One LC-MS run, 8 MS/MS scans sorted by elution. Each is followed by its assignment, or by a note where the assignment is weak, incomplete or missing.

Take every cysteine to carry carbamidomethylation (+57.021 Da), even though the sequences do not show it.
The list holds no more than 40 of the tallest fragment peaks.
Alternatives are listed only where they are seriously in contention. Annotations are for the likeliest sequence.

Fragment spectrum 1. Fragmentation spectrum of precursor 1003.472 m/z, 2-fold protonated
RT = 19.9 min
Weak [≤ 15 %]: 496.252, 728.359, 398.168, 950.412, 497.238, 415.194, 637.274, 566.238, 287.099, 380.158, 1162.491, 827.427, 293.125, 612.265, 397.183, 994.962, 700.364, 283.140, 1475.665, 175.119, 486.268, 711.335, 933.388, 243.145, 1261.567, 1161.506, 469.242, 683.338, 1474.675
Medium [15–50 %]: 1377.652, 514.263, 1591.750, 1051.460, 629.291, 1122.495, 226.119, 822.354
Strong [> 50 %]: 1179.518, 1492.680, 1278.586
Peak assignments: y(1)+ (175.119) | y(5)+ (566.238) | y(6)+ (637.274) | y(8)+ (822.354) | y(9)+ (950.412) | y(10)+ (1051.460) | y(11)+ (1122.495) | y(12)+ (1179.518) | y(13)+ (1278.586) | y(14)+ (1377.652) | y(15)+ (1492.680) | y(16)+ (1591.750) | b(3)+ (287.099) | b(4)+ (415.194) | b(5)+ (514.263) | b(6)+ (629.291) | b(7)+ (728.359) | b(8)+ (827.427) | y(9)-NH3+ (933.388) | y(12)-H2O+ (1161.506) | y(12)-NH3+ (1162.491) | y(13)-NH3+ (1261.567) | y(15)-H2O+ (1474.675) | y(15)-NH3+ (1475.665) | b(4)-H2O+ (397.183) | b(4)-NH3+ (398.168) | b(5)-H2O+ (496.252) | b(5)-NH3+ (497.238) | b(6)-NH3+ (612.265) | b(7)-NH3+ (711.335) | b(10)-H2O++ (469.242) | a(5)+ (486.268) | a(7)+ (700.364) | precursor-NH3++ (994.962) | int(NK) (243.145)
Rank 1: DGNKVDVVGATQGQAGSCSR
Confidence: very high
Bond coverage: 13 of 19 | Measured neutral mass: 2004.929 Da

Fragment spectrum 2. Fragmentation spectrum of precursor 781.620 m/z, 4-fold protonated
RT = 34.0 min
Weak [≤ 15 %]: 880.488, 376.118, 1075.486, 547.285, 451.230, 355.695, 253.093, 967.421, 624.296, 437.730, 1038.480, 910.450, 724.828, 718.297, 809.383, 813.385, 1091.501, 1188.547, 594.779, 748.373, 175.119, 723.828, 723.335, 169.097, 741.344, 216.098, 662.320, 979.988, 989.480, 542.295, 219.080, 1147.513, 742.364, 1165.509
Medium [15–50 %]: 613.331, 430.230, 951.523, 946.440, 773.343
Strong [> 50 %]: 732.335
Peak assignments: y(4)+ (430.230) | y(9)+ (967.421) | y(11)+ (1165.509) | b(6)+ (542.295) | b(7)+ (613.331) | b(8)++ (355.695) | b(10)+ (880.488) | b(11)+ (951.523) | b(21)++ (979.988) | y(11)-H2O+ (1147.513) | int(PGPAQ) (451.230)
Rank 1: KAEAAAAPAVAPGPAQPGHVS[Phospho]PTPATTS[Phospho]PGEK
Confidence: low
Competing matches: KAEAAAAPAVAPGPAQPGHVSPT[Phospho]PATTS[Phospho]PGEK, very low; KAEAAAAPAVAPGPAQPGHVS[Phospho]PTPATT[Phospho]SPGEK, very low; KAEAAAAPAVAPGPAQPGHVS[Phospho]PTPAT[Phospho]TSPGEK, very low
The fragments leave the site open.
Measured neutral mass: 3122.451 Da

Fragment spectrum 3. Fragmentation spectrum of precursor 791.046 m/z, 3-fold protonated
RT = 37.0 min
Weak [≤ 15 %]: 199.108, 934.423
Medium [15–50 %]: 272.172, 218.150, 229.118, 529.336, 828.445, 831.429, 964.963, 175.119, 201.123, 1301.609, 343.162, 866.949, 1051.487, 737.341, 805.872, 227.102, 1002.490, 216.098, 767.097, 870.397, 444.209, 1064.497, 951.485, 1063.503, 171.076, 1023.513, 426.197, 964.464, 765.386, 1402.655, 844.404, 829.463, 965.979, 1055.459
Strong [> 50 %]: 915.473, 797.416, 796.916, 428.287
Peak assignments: y(2)+ (218.150) | y(4)+ (428.287) | y(5)+ (529.336) | y(8)+ (828.445) | y(15)++ (796.916) | y(18)++ (964.464) | b(2)+ (229.118) | b(3)+ (343.162) | b(4)+ (444.209) | y(16)-H3PO4++ (831.429) | y(17)-H3PO4++ (866.949) | y(18)-H3PO4++ (915.473) | y(20)-NH3++ (1063.503) | b(4)-H2O+ (426.197) | a(2)+ (201.123) | int(TP) (199.108) | int(NT) (216.098) | int(EP) (227.102) | y(15)++ iso1 (797.416) | y(18)++ iso1 (964.963)
Rank 1: LDNTPAS[Phospho]PPRSPTEPSDTPIAK
Confidence: high
Bond coverage: 8 of 21 | Measured neutral mass: 2370.116 Da

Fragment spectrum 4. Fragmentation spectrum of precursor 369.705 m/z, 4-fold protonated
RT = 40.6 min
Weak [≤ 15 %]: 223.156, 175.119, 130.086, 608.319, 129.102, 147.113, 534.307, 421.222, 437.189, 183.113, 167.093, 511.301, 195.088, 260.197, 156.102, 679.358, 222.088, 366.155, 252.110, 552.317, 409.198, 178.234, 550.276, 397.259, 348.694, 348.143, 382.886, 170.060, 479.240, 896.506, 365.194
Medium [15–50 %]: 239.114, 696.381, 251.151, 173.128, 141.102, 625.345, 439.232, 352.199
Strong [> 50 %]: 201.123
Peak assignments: y(1)+ (147.113) | y(2)+ (260.197) | y(3)+ (397.259) | y(4)+ (511.301) | y(5)+ (625.345) | y(6)+ (696.381) | y(6)++ (348.694) | y(8)+ (896.506) | y(10)+++ (382.886) | y(1)-H2O+ (129.102) | y(1)-NH3+ (130.086) | y(5)-NH3+ (608.319) | y(6)-NH3+ (679.358) | a(2)+ (201.123) | int(HL-CO) (223.156) | int(TH) (239.114) | int(HL) (251.151) | int(NH) (252.110) | int(LTH) (352.199) | int(NHI) (365.194) | int(NNH) (366.155) | int(ANNH) (437.189) | int(THLS) (439.232) | int(NNHI) (479.240)
Rank 1: DLTHLSLANNHIK
Confidence: very high
Bond coverage: 8 of 12 | Measured neutral mass: 1474.791 Da

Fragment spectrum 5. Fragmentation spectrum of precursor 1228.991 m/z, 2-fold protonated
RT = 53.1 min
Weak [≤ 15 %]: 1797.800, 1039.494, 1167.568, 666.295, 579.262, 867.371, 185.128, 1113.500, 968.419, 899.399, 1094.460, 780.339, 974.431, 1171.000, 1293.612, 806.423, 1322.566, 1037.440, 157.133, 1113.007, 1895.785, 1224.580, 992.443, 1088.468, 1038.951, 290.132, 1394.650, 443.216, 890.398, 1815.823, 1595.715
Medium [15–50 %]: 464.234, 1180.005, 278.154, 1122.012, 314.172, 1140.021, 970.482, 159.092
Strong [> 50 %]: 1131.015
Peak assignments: y(2)+ (278.154) | y(3)+ (464.234) | y(4)+ (579.262) | y(5)+ (666.295) | y(6)+ (780.339) | y(7)+ (867.371) | y(8)+ (968.419) | b(2)+ (185.128) | b(3)+ (314.172) | b(8)+ (970.482) | b(11)+ (1322.566) | y(9)-H3PO4+ (1037.440) | y(10)-H3PO4+ (1094.460) | b(10)-H3PO4+ (1167.568) | b(11)-H3PO4+ (1224.580) | b(17)-H3PO4+ (1895.785) | a(2)+ (157.133) | precursor-H3PO4++ (1180.005) | int(AELE) (443.216) | imm W (159.092)
Rank 1: IAELEEERS[Phospho]QGS[Phospho]TSNSDWMK
Confidence: high
Competing matches: IAELEEERS[Phospho]QGST[Phospho]SNSDWMK, very low
The fragments leave the site open.
Bond coverage: 11 of 19 | Measured neutral mass: 2455.967 Da

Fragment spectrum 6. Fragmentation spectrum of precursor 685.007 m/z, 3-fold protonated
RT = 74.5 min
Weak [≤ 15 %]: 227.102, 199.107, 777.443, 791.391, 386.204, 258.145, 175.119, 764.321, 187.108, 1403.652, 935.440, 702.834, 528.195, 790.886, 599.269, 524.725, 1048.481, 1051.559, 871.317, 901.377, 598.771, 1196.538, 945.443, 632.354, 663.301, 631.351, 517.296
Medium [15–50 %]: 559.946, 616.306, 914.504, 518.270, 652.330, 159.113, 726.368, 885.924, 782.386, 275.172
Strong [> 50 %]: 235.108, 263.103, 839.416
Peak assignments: y(2)+ (275.172) | y(4)+ (517.296) | y(6)+ (777.443) | y(7)+ (914.504) | y(8)+ (1051.559) | y(12)++ (726.368) | y(13)++ (790.886) | y(14)++ (839.416) | y(14)+++ (559.946) | b(2)+ (263.103) | y(2)-NH3+ (258.145) | y(3)-H2O+ (386.204) | y(13)-NH3++ (782.386) | b(16)-NH3++ (945.443) | a(2)+ (235.108) | int(PE-CO) (199.107) | int(PE) (227.102) | int(PEGED) (528.195) | y(13)++ iso1 (791.391)
Rank 1: DFLPEGEDVHHFLLEQK
Confidence: very high
Bond coverage: 9 of 16 | Measured neutral mass: 2051.999 Da

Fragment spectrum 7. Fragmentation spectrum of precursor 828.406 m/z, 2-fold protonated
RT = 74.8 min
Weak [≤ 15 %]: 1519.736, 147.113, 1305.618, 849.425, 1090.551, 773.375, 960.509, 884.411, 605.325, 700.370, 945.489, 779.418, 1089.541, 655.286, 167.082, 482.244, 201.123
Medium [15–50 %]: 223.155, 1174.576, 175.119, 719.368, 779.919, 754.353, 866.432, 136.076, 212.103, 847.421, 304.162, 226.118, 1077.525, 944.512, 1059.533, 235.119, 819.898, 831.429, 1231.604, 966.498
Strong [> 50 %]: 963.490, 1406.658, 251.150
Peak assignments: y(1)+ (175.119) | y(2)+ (304.162) | y(6)+ (700.370) | y(7)+ (847.421) | y(8)+ (960.509) | y(9)+ (1089.541) | precursor-H3PO4++ (779.418) | precursor-NH3++ (819.898) | y(9)+ iso1 (1090.551)
Rank 1: S[Phospho]AISKEIFAPLDER
Confidence: moderate
Competing matches: SAIS[Phospho]KEIFAPLDER, very low
The fragments leave the site open.
Measured neutral mass: 1654.797 Da

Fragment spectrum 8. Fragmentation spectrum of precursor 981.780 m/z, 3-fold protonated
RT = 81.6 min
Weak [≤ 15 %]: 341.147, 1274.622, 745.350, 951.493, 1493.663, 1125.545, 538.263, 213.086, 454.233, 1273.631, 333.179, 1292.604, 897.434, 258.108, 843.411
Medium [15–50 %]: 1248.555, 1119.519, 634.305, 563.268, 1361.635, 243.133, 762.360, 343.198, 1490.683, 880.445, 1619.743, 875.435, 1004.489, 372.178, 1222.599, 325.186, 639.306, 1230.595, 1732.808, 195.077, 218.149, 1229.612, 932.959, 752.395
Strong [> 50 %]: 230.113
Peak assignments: y(4)+ (538.263) | y(5)+ (639.306) | y(6)+ (752.395) | y(7)+ (880.445) | y(8)+ (951.493) | y(11)+ (1222.599) | b(10)+ (1125.545) | y(14)-H3PO4+ (1493.663)
Rank 1: TGLEQEEQPLNLSDS[Phospho]PSSAQLTSEFR
Confidence: low
Competing matches: TGLEQEEQPLNLS[Phospho]DSPSSAQLTSEFR, very low; T[Phospho]GLEQEEQPLNLSDSPSSAQLTSEFR, very low
The fragments leave the site open.
Measured neutral mass: 2942.318 Da

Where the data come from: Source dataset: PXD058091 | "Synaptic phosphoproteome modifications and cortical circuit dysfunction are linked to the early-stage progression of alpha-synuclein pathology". This one is from Mus musculus. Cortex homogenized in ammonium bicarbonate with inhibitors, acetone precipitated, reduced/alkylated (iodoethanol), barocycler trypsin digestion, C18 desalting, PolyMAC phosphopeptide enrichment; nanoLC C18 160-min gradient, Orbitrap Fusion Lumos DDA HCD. Experimental condition: strain: C57; material: sensorimotor cortex homogenate; treatment: alpha-synuclein preformed fibrils; time: 3 months post-injection; extract: phosphopeptide enrichment (PolyMAC). Proteins were cut into peptides with trypsin. Mass spectrometer Orbitrap Fusion Lumos, fragmentation HCD.